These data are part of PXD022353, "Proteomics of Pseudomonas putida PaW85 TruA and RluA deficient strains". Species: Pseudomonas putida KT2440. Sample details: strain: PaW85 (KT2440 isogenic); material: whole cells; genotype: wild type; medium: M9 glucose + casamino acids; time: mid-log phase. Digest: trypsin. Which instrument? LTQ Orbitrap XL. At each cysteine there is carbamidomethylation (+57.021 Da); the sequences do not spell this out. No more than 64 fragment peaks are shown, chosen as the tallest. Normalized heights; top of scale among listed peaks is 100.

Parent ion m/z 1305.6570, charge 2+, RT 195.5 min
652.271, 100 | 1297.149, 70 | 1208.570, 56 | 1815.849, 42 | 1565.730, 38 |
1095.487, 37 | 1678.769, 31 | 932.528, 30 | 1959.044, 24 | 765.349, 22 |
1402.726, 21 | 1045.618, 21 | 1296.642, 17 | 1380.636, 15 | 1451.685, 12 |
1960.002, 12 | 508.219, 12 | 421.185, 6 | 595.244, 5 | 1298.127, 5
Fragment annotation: y4 421.185, y5 508.219, y6 595.244, y7 652.271, y8 765.349, y11 1095.487, y12 1208.570, y14 1380.636, y15 1451.685, y16 1565.730, y17 1678.769, y18 1815.849, b8 932.528, b9 1045.618, b13 1402.726, b18 1959.044, parent-H2O(2+) 1296.642, parent-NH3(2+) 1297.149
Best hit: IVQNLNLHLNAGDIGCLLGSSGCGK
Chance of being right: 0.99
Monoisotopic mass: 2609.3054 Da; Intensity explained: 97%; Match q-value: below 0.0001; Protein: ABC transporter, ATP-binding protein (PP_1078, Q88NX5); Species: Pseudomonas putida